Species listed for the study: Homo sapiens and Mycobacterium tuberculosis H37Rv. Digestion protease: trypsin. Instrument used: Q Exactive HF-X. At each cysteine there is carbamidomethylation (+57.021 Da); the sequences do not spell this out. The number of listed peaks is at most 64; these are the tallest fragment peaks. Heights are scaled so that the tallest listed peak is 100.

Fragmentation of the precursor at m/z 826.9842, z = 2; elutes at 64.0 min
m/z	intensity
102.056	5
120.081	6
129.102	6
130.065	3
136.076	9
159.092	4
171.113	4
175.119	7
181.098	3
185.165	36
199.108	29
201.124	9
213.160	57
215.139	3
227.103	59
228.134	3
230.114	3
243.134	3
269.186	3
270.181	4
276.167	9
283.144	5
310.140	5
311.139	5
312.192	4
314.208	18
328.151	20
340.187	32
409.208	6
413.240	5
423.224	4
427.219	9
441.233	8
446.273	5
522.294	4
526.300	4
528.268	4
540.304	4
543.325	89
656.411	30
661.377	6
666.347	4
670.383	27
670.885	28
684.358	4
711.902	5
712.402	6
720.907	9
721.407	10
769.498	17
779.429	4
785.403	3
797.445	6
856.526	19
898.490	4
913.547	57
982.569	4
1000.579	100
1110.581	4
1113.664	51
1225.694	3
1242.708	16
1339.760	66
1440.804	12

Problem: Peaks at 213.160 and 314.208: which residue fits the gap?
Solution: The interval measures 101.048 and matches threonine (T), residue mass 101.048.

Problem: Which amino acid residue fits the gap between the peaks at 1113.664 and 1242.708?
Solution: With a residue mass of 129.043, glutamate (E) matches the gap of 129.044.

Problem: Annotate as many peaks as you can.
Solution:
175.119	y1
276.167	y2
446.273	y4
543.325	y5
656.411	y6
769.498	y7
856.526	y8
913.547	y9
1000.579	y10
1113.664	y11
1242.708	y12
1339.760	y13
670.383	y13^2+
1440.804	y14
720.907	y14^2+
213.160	b2
314.208	b3
540.304	b5
797.445	b8
526.300	y5-NH3
982.569	y10-H2O
661.377	y13-H2O^2+
711.902	y14-H2O^2+
522.294	b5-H2O
779.429	b8-H2O
185.165	a2
171.113	internal GI
181.098	internal TP-H2O
199.108	internal TP
201.124	internal VT
215.139	internal IT
227.103	internal PE
243.134	internal EL
310.140	internal TPE-H2O
328.151	internal TPE
340.187	internal PEL
427.219	internal VTPE
441.233	internal TPEL
102.056	Imm-E
670.885	y13^2+ iso1
712.402	y14-H2O^2+ iso1
721.407	y14^2+ iso1

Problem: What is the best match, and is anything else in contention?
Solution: LVTPELSGSLLPGITR, high

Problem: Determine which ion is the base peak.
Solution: The signal at m/z 1000.579 is annotated y10: the last 10 residues (SGSLLPGITR), charge 1+.

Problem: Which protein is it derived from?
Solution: Branched-chain-amino-acid aminotransferase (ilvE, P9WQ75, Mycobacterium tuberculosis), residues 258 to 273.

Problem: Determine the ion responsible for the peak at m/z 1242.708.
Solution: m/z 1242.708 represents y12, namely the last 12 residues (ELSGSLLPGITR), charge 1+.

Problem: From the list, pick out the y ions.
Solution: y1, y2, y4, y5, y6, y7, y8, y9, y10, y11, y12, y13 and y14.